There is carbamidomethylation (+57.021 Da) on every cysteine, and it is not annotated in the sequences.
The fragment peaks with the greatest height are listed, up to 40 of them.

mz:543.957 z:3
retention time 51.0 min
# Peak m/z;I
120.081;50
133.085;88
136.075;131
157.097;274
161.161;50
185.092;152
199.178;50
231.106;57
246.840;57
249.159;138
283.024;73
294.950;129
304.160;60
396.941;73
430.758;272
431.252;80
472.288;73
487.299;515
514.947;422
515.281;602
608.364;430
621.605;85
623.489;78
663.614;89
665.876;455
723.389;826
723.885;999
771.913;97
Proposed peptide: SPDDELLYLPVRGR
Assignment confidence: probable, 90%
PTMs: none | Elemental formula: C72H116N20O23 | Matched intensity: 81% | Cleavages seen: 6 of 13 | Source protein: Tumor protein 63 (TP63, Q9H3D4) | Protein positions: 395-408 | Taxon: Homo sapiens
Annotation: 136.075: imm Y | 157.097: a2+ | 185.092: b2+ | 430.758: y7++ | 487.299: y8++ | 514.947: y13+++ | 515.281: y13+++ 13C | 608.364: y10++ | 665.876: y11++ | 723.389: y12++ | 723.885: y12++ 13C | 771.913: y13++

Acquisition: The sample comes from Homo sapiens. Enzymatic digestion was performed using trypsin. Peptides were fragmented with HCD.